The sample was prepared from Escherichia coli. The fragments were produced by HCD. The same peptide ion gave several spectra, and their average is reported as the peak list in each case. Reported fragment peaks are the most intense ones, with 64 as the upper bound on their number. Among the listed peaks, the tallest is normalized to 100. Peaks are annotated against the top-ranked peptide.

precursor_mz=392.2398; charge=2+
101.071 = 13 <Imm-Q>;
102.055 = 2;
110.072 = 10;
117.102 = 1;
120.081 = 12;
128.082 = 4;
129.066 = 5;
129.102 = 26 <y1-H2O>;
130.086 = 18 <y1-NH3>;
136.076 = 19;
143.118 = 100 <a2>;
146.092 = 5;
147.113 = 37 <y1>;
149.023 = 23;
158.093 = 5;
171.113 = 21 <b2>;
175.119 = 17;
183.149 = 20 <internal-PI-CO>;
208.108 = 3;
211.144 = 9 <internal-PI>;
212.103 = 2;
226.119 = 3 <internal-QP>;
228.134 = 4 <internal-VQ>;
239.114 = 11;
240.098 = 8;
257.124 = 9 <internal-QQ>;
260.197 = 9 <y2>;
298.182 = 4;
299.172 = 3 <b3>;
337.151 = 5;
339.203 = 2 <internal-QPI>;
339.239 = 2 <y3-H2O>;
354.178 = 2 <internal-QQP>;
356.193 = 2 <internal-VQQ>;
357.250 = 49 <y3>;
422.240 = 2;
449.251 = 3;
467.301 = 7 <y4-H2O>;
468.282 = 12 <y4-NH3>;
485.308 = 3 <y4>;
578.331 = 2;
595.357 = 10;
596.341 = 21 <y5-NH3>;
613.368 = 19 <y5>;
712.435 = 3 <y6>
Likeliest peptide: AVQQPIK
Posterior probability: 99%
PTMs: none | Bond coverage: 6 of 6 | From protein: Uncharacterized protein YecA (yecA, P0AD05) | Protein positions: 190-196